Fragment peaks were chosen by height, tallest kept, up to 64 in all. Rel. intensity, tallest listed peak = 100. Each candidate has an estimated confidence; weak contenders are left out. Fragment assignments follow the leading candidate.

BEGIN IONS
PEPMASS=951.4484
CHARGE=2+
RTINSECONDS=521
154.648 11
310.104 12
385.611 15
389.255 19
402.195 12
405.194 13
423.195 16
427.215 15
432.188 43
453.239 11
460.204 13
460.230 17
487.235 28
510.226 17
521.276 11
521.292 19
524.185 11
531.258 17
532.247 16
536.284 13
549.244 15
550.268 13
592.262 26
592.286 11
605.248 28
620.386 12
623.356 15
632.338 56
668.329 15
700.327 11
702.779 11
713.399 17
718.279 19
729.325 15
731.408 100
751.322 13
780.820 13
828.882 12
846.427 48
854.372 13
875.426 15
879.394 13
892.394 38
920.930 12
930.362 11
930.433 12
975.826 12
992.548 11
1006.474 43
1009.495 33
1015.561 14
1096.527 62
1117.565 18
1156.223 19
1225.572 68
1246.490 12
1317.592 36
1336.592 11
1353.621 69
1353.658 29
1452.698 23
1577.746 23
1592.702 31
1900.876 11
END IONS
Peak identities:
| m/z | ion |
|---|---|
| 389.255 | y3 |
| 632.338 | y5 |
| 731.408 | y6 |
| 846.427 | y7 |
| 1009.495 | y8 |
| 1096.527 | y9 |
| 1225.572 | y10 |
| 1353.621 | y11 |
| 1452.698 | y12 |
| 713.399 | y6-H2O |
| 1336.592 | y11-NH3 |
| 432.188 | b4-H2O |
| 531.258 | b5-H2O |
| 532.247 | b5-NH3 |
| 402.195 | int. SNTV |
Interpretation: FSNTVQESYDVNETLR
Confidence: 0.99
Not ruled out: nothing close
Theoretical neutral mass: 1900.8803 Da; Share of listed intensity explained: 42%; Bond coverage: 9 of 15; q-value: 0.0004; Organism: Saccharomyces cerevisiae; Precursor neutral mass: 1900.882 Da

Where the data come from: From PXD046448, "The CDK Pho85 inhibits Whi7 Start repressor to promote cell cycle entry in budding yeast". The material is from Saccharomyces cerevisiae. Recorded for this sample: genotype: wild type. Proteolysis: trypsin.